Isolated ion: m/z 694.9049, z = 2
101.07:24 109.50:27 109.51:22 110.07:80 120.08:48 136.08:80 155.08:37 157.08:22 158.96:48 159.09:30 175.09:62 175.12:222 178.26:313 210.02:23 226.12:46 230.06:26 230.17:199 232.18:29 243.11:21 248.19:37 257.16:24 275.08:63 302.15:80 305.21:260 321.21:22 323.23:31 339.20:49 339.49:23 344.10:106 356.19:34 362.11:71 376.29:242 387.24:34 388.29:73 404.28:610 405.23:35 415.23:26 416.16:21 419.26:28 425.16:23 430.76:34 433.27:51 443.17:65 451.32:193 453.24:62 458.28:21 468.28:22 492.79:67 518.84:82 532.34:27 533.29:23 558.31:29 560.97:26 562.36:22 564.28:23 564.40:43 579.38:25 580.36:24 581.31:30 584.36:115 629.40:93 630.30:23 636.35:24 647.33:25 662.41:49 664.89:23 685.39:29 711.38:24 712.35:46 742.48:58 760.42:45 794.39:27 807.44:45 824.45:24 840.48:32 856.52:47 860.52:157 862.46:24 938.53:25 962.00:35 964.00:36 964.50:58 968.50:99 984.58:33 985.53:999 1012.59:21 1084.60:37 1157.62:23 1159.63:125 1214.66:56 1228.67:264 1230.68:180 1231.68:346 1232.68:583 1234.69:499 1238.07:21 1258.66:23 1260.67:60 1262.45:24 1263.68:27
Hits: {"(tmtpro)-VPQLNQMVR": 0.99}
Modified residues: a TMTpro tag on the N-terminus
Molecular formula: C54[13C]7H106N16[15N]2O16S
Mass error: +1.6 ppm
Intensity explained: 36%
Bonds covered: 6 of 8
Organism: Mus musculus
Observed mass: 1387.795 Da
Order taken from the database: P2-Q3, M7-V8
Interpreted peaks:
- 985.53: y8
- 404.28: b1
- 305.21: whole tag
- 376.29: a1
- 175.12: y1
- 968.50: y8-17
- 629.40: b3
- 453.24: PQLN internal
- 742.48: b4
- 339.20: PQL internal
- 856.52: b5
- 712.35: PQLNQM internal
- 760.42: y6
- 405.23: y3
- 356.19: QLN internal
- 984.58: b6
- 581.31: PQLNQ internal
- 647.33: y5
- 101.07: immonium Q
- 257.16: y2-17
- 533.29: y4
- 630.30: y5-17

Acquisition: Organism of origin: Mus musculus. Conditions of this sample: material: heart. Proteins were cut into peptides with trypsin. Instrument = Orbitrap Fusion Lumos; fragmentation = HCD.